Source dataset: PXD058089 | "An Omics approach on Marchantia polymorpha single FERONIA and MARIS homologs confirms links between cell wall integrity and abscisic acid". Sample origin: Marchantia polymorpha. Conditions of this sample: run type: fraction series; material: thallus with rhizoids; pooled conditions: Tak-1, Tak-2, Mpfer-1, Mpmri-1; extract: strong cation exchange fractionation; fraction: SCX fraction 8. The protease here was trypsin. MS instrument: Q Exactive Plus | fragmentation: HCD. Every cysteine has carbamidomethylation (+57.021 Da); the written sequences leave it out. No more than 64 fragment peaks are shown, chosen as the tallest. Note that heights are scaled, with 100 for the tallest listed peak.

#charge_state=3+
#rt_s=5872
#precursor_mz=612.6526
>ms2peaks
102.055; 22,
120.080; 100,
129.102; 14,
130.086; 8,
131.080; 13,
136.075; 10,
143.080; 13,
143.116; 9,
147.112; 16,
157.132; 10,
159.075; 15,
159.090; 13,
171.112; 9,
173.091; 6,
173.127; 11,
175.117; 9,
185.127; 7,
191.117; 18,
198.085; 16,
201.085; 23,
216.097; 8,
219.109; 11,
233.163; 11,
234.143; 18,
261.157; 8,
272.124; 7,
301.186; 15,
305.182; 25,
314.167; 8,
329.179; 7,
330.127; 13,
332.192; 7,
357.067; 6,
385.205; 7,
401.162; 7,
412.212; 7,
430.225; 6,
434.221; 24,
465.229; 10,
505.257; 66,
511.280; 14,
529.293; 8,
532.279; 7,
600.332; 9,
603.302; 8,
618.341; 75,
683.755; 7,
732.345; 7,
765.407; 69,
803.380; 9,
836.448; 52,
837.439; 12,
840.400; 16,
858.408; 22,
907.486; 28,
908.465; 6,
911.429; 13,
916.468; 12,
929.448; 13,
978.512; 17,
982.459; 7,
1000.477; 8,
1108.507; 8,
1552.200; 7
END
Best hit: ASGLTVAEEAAAFLAEASK (99%)
Modified residues: none | Monoisotopic mass: 1834.9313 Da | Matched intensity: 86% | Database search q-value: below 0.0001
Fragment annotation: 102.055: immonium E, 120.080: immonium F, 129.102: y1-H2O, 130.086: y1-NH3, 131.080: a2, 143.080: internal AA, 143.116: internal GL-CO, 147.112: y1, 157.132: internal LA-CO, 159.075: b2, 171.112: internal GL, 173.091: internal AE-CO, 185.127: internal LA, 191.117: internal AF-CO, 198.085: b3-H2O, 201.085: internal AE, 216.097: b3, 219.109: internal AF, 233.163: internal FL-CO, 234.143: y2, 261.157: internal FL, 272.124: internal EAA, 301.186: a4, 305.182: y3, 314.167: internal LAE, 329.179: b4, 330.127: internal AEE, 332.192: internal AFL, 385.205: internal LAEA, 401.162: internal AEEA, 412.212: b5-H2O, 430.225: b5, 434.221: y4, 505.257: y5, 511.280: b6-H2O, 529.293: b6, 600.332: b7, 618.341: y6, 765.407: y7, 836.448: y8, 840.400: b9-H2O, 858.408: b9, 907.486: y9, 911.429: b10-H2O, 929.448: b10, 978.512: y10, 1000.477: b11